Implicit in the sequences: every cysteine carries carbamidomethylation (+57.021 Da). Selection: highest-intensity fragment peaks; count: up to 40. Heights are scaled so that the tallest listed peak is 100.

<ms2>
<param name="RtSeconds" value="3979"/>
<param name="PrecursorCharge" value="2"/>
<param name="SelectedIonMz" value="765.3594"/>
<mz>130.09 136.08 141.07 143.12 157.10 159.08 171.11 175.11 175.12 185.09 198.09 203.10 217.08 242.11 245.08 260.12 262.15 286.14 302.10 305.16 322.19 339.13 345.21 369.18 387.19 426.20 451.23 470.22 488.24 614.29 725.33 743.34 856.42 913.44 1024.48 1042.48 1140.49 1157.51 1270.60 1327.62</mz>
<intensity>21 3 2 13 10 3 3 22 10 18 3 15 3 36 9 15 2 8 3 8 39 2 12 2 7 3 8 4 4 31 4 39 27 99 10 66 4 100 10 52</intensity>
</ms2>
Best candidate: TTGLDEGLEYEFR
ID confidence: 0.99
Chemical formula: C67H100N16O25
Precursor mass error: -0.2 ppm
Bonds covered: 11 of 12
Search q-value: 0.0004
Protein's organism: Mus musculus
Annotated peaks:
y9: 1157.51
y7: 913.44
y8: 1042.48
y11: 1327.62
y5: 743.34
y2: 322.19
b3-18: 242.11
y4: 614.29
y6: 856.42
a2: 175.11
b2-18: 185.09
b2: 203.10
b3: 260.12
internal GL-28: 143.12
y1: 175.12
y8-18: 1024.48
y10: 1270.60
internal DE: 245.08
y3: 451.23
internal GLD: 286.14
y2-17: 305.16
internal TGLD: 387.19
y9-17: 1140.49
b5-18: 470.22
b5: 488.24
y5-18: 725.33
internal GL: 171.11
internal TG: 159.08
internal DEG: 302.10
immonium Y: 136.08
internal DE-28: 217.08
internal TG-18: 141.07

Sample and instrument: The sample analysed here came from Mus musculus. Laser microdissection of type I and II soleus fiber sarcoplasm; formic acid lysis, reduction/alkylation, tryptic digestion; ~200 ng peptides on UltiMate 3000 nano LC coupled to Q Exactive, label-free DDA; Mascot search, spectral counting. The sample: material: soleus muscle fiber sarcoplasm, laser-microdissected; extract: tryptic digest. The peptides result from digestion with trypsin. Instrument | Q Exactive.